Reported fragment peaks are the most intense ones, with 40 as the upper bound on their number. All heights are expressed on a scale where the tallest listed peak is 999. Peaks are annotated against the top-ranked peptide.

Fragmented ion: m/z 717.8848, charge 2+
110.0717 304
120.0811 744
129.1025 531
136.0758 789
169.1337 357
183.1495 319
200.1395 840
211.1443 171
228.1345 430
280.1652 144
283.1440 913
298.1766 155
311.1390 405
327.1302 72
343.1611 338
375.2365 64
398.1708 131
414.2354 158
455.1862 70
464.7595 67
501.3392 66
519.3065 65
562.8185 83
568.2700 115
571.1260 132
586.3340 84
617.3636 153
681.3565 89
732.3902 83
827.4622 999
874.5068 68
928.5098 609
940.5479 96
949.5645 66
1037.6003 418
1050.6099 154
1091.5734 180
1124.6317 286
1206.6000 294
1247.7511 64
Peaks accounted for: 501.3392 = y4; 827.4622 = y7 +PND; 414.2354 = y7 2+; 940.5479 = y8 +L; 1037.6003 = y9 +P; 519.3065 = y9 2+; 1124.6317 = y10 +S; 562.8185 = y10 2+; 311.1390 = b2 +FY; 398.1708 = b3 +S; 129.1025 = y1-H2O; 283.1440 = a2; 183.1495 = int. PL-CO; 211.1443 = int. PL; 280.1652 = int. SPL-H2O; 298.1766 = int. SPL; 327.1302 = int. PND; 455.1862 = int. PNDQ; 568.2700 = int. PNDQL; 681.3565 = int. PNDQLL; 120.0811 = F immonium; 136.0758 = Y immonium
Shortlist:
#1 FYSPLPNDQLLK - 90%
PTMs: none
Theoretical neutral mass: 1433.7555 Da
Precursor error: -0.3 ppm
Matched intensity: 61%
Bonds covered: 5 of 11
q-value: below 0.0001
Protein match: Bromodomain adjacent to zinc finger domain protein 2B (Baz2b, A2AUY4)
Protein positions: 1457-1468
Organism: Mus musculus
Precursor neutral mass: 1433.755 Da

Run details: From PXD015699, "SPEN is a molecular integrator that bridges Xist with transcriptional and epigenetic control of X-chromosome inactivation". Sampled organism(s): Mus musculus. Experimental condition: material: nuclear extract; extract: GFP-trap immunoprecipitate. Cleavage enzyme: trypsin. Mass spectrometer: Q Exactive HF-X. Fragmentation method: HCD.